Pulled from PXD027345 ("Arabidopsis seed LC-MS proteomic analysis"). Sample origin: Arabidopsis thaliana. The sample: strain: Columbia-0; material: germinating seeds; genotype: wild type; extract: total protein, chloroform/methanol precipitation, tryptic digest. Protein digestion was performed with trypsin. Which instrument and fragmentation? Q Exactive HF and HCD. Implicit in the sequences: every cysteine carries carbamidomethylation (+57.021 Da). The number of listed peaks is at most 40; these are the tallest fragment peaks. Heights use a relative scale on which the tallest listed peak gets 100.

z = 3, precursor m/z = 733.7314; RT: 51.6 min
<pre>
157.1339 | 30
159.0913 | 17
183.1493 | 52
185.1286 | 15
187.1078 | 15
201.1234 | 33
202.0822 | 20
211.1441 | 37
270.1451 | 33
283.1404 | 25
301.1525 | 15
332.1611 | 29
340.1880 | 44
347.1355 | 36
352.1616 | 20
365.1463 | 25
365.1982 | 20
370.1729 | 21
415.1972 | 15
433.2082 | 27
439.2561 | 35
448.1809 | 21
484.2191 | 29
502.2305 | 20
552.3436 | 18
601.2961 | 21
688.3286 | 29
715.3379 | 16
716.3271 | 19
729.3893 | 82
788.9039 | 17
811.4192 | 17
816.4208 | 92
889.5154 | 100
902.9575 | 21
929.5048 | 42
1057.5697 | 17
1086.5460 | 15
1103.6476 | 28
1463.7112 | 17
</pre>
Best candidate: ALPLEVISN(+0.98)GFQISPEEARK, 0.85; alternatively something unlisted, 0.15
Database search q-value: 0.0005
Observed mass: 2198.172 Da
Order not shown by the fragments: A1-L2, P3-L4, E5-V6, S8-F11, P15-K20
Interpreted peaks: 157.1339 -> a2, 185.1286 -> b2, 340.1880 -> internal PLE, 365.1982 -> y6^2, 439.2561 -> internal PLEV, 448.1809 -> internal N(+0.98)GFQ, 729.3893 -> y6, 788.9039 -> y14^2, 816.4208 -> y7, 902.9575 -> y16^2, 929.5048 -> y8, 1057.5697 -> y9, 1463.7112 -> y13